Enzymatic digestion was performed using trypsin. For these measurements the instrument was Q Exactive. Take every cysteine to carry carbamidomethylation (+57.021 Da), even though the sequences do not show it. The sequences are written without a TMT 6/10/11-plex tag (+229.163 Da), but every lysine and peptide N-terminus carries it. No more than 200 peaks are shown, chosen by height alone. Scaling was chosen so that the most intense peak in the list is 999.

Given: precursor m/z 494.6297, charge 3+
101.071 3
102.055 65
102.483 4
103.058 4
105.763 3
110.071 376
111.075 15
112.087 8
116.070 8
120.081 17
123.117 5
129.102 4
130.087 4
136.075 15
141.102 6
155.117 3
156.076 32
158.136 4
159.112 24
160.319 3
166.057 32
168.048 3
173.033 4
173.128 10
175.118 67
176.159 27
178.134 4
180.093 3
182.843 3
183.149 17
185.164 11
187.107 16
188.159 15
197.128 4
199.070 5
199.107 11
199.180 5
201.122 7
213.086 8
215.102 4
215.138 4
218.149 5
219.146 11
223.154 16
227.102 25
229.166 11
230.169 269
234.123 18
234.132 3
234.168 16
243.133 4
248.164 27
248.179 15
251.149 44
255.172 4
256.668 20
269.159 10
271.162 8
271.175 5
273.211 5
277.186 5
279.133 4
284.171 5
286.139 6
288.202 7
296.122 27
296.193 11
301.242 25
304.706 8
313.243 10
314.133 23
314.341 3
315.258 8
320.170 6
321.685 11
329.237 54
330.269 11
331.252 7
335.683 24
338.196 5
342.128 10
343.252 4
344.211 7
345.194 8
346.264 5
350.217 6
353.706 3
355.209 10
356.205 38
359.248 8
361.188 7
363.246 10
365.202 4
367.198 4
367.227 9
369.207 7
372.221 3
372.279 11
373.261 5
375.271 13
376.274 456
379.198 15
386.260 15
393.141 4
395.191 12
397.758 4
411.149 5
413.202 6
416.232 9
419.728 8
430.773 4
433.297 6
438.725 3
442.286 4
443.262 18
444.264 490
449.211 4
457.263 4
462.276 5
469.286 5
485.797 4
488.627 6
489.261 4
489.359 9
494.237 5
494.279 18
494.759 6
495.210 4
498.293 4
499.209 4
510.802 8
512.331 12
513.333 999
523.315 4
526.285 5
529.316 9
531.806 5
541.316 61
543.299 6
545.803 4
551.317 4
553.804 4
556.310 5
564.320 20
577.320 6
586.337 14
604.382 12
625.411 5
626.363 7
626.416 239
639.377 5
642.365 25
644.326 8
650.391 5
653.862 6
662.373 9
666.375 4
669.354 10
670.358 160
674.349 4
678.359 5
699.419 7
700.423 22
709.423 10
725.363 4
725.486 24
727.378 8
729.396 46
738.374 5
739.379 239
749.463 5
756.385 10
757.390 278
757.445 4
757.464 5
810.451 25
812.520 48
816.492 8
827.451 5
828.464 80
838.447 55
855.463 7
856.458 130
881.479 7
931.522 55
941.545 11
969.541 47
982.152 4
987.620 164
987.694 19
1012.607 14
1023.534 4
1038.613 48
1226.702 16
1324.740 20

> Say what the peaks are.
376.274: y1, 513.333: y2, 626.416: y3, 725.486: y4, 363.246: y4^2, 812.520: y5, 1038.613: y7, 577.320: y8^2, 329.237: b1, 444.264: b2, 541.316: b3, 670.358: b4, 757.390: b5, 856.458: b6, 969.541: b7, 553.804: b8^2, 359.248: y1-NH3, 397.758: y5-H2O^2, 462.276: y6-H2O^2, 510.802: y7-H2O^2, 739.379: b5-H2O, 838.447: b6-H2O, 301.242: a1, 642.365: a4, 729.396: a5, 828.464: a6, 941.545: a7, 488.627: parent-H2O^3, 159.112: int. SV-CO, 187.107: int. SV, 199.107: int. PE-CO, 213.086: int. DP, 223.154: int. LH-CO, 227.102: int. PE, 251.149: int. LH, 296.122: int. PES-H2O, 314.133: int. PES, 342.128: int. DPE, 350.217: int. VLH, 413.202: int. PESV, 526.285: int. PESVL, 102.055: imm. E, 110.071: imm. H, 230.169: cleaved tag, 103.058: imm. E+i, 111.075: imm. H+i

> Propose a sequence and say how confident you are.
VDPESVLHK
Match confidence: 99%

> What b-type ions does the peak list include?
b1, b2, b3, b4, b5, b6, b7 and b8.

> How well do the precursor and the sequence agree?
Compared with the calculated m/z (494.6291), the error amounts to +1.2 ppm.